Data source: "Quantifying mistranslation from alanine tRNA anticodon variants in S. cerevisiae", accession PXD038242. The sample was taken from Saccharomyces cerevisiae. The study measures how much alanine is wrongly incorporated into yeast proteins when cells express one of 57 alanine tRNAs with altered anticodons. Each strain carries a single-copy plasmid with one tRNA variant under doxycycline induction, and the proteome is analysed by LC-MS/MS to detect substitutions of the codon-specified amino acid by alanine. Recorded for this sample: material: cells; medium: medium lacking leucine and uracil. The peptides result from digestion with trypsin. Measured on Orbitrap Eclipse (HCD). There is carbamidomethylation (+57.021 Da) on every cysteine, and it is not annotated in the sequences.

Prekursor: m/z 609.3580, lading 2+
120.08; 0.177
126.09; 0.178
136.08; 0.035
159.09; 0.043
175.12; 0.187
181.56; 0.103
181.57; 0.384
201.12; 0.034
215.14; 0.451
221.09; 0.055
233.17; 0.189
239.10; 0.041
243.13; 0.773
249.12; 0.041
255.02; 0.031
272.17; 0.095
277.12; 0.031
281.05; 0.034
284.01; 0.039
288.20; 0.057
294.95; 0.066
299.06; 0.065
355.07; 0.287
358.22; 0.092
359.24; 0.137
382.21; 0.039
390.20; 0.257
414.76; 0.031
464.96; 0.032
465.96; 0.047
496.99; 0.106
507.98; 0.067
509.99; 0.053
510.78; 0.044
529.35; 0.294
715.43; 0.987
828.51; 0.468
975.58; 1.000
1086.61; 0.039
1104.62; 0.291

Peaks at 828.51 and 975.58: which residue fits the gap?
The spacing comes out at 147.07. That corresponds to phenylalanine (F), residue mass 147.07.

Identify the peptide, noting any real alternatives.
IEFIWK(ac)ALR
Estimated confidence: 0.99
Could also be: none

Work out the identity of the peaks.
175.12 -> y1 | 288.20 -> y2 | 359.24 -> y3 | 529.35 -> y4 | 715.43 -> y5 | 358.22 -> y5 2+ | 828.51 -> y6 | 414.76 -> y6 2+ | 975.58 -> y7 | 1104.62 -> y8 | 243.13 -> b2 | 390.20 -> b3 | 1086.61 -> y8-H2O | 215.14 -> a2 | 249.12 -> internal EF-CO | 277.12 -> internal EF | 120.08 -> Imm-F | 126.09 -> Imm-K(ac)-NH3 | 159.09 -> Imm-W

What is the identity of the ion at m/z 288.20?
For m/z 288.20, the assignment is y2: the last 2 residues (LR), charge 1+.

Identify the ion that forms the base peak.
m/z: 975.58 | Ion: y7 | Description: the last 7 residues (FIWKALR), charge 1+

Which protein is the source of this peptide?
mRNA transport regulator MTR10 (MTR10, Q99189), residues 657 to 665.

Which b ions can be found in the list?
b2 and b3.